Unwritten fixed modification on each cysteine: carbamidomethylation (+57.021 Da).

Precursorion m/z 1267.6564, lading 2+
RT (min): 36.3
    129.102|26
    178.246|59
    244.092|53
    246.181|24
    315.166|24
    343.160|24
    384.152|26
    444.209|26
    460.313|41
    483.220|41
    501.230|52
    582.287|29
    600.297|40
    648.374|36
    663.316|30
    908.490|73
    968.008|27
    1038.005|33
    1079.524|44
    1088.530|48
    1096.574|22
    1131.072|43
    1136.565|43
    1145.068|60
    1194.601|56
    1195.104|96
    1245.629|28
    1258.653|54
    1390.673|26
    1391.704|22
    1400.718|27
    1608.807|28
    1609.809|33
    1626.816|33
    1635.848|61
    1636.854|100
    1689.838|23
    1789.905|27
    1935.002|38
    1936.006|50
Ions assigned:
  246.181 y(2)
  460.313 y(4)
  648.374 y(6)
  908.490 y(8)
  1635.848 y(14)
  1935.002 y(18)
  968.008 y(18)++
  1096.574 y(21)++
  244.092 b(3)
  343.160 b(4)
  444.209 b(5)
  501.230 b(6)
  600.297 b(7)
  1626.816 b(17)
  1038.005 b(21)++
  1088.530 b(22)++
  1145.068 b(23)++
  1194.601 b(24)++
  129.102 y(1)-H2O
  483.220 b(6)-H2O
  582.287 b(7)-H2O
  1608.807 b(17)-H2O
  1079.524 b(22)-H2O++
  1136.565 b(23)-NH3++
  315.166 a(4)
  1258.653 precursor-H2O++
  663.316 int PYGMTL
  1195.104 b(24)++ 13C
  1609.809 b(17)-H2O 13C
  1636.854 y(14) 13C
  1936.006 y(18) 13C
Peptide: GGEVTGVGGGKPFREPTPYGMTLVK
Match confidence: very high
Mass error: -0.6 ppm | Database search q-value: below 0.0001 | Measured neutral mass: 2533.298 Da

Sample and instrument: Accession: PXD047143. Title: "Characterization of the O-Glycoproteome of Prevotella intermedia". In terms of species, the sample is from Prevotella intermedia ATCC 25611 = DSM 20706. Experimental condition: strain: ATCC 25611. Cleavage enzyme: trypsin. Measured on Orbitrap Fusion Lumos.